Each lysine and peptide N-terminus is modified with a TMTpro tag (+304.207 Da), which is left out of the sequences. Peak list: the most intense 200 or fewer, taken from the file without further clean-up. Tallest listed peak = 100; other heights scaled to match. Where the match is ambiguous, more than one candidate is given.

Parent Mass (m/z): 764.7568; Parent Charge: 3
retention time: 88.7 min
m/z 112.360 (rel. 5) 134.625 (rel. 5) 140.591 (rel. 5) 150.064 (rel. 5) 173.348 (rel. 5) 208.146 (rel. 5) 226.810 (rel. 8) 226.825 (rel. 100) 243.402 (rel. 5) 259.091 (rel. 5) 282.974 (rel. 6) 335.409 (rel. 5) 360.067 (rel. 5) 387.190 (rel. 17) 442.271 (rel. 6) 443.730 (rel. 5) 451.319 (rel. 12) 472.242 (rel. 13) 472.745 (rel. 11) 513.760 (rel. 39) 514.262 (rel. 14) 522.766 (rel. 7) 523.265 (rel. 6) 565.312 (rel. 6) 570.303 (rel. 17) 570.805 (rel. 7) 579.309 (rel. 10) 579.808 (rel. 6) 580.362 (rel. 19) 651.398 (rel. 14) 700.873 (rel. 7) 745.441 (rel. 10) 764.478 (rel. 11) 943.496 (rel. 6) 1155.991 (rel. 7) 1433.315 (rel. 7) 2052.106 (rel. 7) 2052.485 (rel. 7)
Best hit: HSEDLGTLLEELAEK
ID confidence: almost certain, 99%
Theoretical neutral mass: 2291.2506 Da
Error: -0.9 ppm
Backbone bonds with an ion: 9 of 14
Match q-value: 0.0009
Protein: Glutamate-ammonia-ligase adenylyltransferase (glnE, Q6MRB3)
Organism: Bdellovibrio bacteriovorus
Peak labels: 451.32 y1, 580.36 y2, 651.40 y3, 442.27 b1, 387.19 b4++, 443.73 b5++, 472.24 b6++, 522.77 b7++, 579.31 b8++, 513.76 b7-H2O++, 570.30 b8-H2O++, 259.09 int(EE), 472.75 b6++ isotope, 514.26 b7-H2O++ isotope, 523.27 b7++ isotope, 570.81 b8-H2O++ isotope, 579.81 b8++ isotope

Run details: The sample material stems from Bdellovibrio bacteriovorus HD100. Experimental condition: strain: HD100 and K-12 MG1655; material: cell pellet; genotype: wild type; medium: Ca/HEPES buffer. Protease used: trypsin. Spectrometer: Orbitrap Fusion Lumos.